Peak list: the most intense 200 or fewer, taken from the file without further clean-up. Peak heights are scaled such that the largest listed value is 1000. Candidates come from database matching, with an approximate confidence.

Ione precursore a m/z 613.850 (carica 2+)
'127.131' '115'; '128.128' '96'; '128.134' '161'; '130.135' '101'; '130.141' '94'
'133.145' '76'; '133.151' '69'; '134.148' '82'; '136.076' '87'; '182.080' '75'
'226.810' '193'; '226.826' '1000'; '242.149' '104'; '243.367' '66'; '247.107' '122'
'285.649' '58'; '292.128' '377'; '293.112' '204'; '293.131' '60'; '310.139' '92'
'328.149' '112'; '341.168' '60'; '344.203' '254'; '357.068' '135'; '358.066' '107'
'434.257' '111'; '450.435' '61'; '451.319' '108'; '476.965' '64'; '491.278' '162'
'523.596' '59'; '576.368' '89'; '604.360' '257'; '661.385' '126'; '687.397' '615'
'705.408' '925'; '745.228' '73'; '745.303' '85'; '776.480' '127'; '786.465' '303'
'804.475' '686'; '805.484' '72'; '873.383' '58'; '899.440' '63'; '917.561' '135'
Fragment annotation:
127.131  reporter ion
128.128  reporter ion
128.134  reporter ion
130.135  reporter ion
130.141  reporter ion
133.145  reporter ion
133.151  reporter ion
134.148  reporter ion
136.076  Y immonium
182.080  y1
242.149  internal IQ
292.128  y2-H2O
293.112  y2-NH3
293.131  y2-H2O M+1
310.139  y2
434.257  b1
491.278  b2
576.368  a3
604.360  b3
687.397  b4-H2O
705.408  b4
776.480  a5
786.465  b5-H2O
804.475  b5
805.484  b5 M+1
917.561  b6
Top hit: [TMTpro]-EGLTVIQY
Certainty: 0.99
Modified residues: a TMTpro tag on the N-terminus | Monoisotopic mass: 1225.6879 Da | Matched intensity: 65% | Observed mass: 1225.685 Da

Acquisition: Protein cleavage by trypsin. What were the spectra measured on? Orbitrap Fusion Lumos.